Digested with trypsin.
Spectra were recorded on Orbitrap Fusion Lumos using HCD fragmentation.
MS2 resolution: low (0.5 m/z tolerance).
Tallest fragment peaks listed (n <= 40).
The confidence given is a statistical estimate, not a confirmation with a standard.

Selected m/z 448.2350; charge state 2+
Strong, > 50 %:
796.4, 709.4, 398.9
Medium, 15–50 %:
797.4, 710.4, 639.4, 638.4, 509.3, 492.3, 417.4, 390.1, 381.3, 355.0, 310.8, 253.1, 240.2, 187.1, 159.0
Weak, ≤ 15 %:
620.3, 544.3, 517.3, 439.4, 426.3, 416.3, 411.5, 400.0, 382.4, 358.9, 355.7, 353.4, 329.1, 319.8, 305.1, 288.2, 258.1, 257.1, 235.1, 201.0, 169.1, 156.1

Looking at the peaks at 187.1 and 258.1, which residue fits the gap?
Subtraction gives 71.0, which matches the residue mass of alanine (A) (71.0).

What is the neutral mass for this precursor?
(m/z − 1.00728) × 2 = 894.455 Da.

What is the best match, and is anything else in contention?
1. VSAEQKPH (99%)

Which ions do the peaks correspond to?
y1 156.1, y2 253.1, y3 381.3, y4 509.3, y5 638.4, y5 2+ 319.8, y6 709.4, y6 2+ 355.0, y7 796.4, y7 2+ 398.9, b2 187.1, b3 258.1, y2-H2O 235.1, y4-NH3 492.3, y5-H2O 620.3, b2-H2O 169.1, b3-H2O 240.2, a2 159.0, precursor-H2O 2+ 439.4, y3 isotope 382.4, y5 isotope 639.4, y6 isotope 710.4, y7 isotope 797.4

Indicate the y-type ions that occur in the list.
y1, y2, y3, y4, y5, y6 and y7.

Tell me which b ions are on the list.
b2 and b3.

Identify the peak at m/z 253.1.
The signal at m/z 253.1 is annotated y2: the last 2 residues (PH), charge 1+.